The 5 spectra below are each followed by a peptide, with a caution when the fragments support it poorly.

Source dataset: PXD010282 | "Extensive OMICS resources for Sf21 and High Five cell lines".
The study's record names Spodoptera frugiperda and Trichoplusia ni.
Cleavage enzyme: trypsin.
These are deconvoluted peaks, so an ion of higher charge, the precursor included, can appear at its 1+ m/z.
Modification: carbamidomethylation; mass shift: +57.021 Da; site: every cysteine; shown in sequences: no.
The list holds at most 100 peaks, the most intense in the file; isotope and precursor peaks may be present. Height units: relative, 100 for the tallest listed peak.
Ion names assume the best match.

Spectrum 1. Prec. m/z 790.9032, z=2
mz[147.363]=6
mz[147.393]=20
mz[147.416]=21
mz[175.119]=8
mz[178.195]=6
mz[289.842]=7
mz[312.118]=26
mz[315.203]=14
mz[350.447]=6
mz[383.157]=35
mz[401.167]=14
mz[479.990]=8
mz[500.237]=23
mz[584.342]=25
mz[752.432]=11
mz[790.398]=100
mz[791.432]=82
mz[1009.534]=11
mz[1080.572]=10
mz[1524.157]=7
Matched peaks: no assignments
First choice: none found

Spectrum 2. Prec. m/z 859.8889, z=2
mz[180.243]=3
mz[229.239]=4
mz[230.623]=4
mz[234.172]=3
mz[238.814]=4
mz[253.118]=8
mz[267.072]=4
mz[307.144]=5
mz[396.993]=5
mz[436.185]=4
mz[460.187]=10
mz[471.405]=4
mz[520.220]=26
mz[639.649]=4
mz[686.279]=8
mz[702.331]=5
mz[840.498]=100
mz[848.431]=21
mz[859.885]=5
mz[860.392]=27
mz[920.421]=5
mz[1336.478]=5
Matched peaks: no assignments
First choice: no reliable match

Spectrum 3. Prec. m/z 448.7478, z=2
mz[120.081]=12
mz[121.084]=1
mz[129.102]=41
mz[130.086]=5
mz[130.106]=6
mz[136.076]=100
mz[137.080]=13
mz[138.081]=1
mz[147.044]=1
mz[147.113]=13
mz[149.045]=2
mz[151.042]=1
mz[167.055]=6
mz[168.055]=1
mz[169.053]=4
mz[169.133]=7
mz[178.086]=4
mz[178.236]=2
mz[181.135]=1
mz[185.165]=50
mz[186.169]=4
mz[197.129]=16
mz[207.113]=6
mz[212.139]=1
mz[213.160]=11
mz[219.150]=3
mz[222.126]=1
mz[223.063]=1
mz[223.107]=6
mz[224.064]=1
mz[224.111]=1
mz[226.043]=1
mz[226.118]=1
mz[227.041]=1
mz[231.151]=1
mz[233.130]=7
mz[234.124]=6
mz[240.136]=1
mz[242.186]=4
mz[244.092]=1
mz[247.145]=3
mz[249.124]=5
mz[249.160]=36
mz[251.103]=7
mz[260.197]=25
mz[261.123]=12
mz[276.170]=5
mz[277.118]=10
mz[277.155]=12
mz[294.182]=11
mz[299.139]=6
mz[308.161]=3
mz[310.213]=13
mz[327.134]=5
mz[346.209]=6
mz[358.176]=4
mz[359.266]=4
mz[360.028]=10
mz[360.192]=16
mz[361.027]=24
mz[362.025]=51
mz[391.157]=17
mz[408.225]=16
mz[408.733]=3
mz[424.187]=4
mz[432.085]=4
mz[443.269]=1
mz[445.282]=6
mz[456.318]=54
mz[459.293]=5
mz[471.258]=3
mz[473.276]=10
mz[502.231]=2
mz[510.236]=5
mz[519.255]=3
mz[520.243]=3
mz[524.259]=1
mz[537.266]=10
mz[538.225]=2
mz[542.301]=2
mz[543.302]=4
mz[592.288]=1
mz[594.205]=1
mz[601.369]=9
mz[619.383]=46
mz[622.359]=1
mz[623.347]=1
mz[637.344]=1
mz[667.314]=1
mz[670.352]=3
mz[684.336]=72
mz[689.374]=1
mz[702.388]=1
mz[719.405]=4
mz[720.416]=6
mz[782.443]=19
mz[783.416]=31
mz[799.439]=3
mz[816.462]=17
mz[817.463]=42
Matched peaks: 147.113 [y1 +K]; 294.182 [y2 +F]; 408.225 [y3 +N]; 537.266 [y4 +E]; 684.336 [y5 +F]; 213.160 [b2 +IV]; 129.102 [y1-H2O]; 130.086 [y1-NH3]; 276.170 [y2-H2O]; 277.155 [y2-NH3]; 519.255 [y4-H2O]; 520.243 [y4-NH3]; 667.314 [y5-NH3]; 471.258 [b4-H2O]; 185.165 [a2]; 120.081 [F immonium]; 121.084 [F immonium M+1]; 130.106 [y1-H2O M+1]; 186.169 [a2 M+1]
First choice: IVFENFK (0.98)

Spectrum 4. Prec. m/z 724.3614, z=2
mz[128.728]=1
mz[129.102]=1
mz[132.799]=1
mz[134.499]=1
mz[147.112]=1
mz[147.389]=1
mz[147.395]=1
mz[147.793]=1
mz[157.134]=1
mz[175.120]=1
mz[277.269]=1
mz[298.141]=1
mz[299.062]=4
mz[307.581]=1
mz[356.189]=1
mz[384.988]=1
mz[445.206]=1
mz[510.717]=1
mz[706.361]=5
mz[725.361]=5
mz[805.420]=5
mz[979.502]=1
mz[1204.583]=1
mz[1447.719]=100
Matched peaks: no assignments
First choice: no reliable match

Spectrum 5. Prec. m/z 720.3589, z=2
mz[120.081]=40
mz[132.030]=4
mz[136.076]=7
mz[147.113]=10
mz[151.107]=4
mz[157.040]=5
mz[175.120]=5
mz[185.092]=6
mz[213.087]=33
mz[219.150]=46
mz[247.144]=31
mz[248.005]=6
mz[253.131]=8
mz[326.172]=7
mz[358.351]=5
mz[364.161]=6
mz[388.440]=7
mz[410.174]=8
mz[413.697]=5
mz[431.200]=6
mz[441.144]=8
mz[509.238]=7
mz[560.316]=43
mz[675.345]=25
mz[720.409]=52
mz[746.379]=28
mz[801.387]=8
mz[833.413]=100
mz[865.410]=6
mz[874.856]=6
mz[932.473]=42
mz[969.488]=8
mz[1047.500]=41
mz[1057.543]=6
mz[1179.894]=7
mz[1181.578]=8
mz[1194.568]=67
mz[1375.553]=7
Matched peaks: no assignments
First choice: unassigned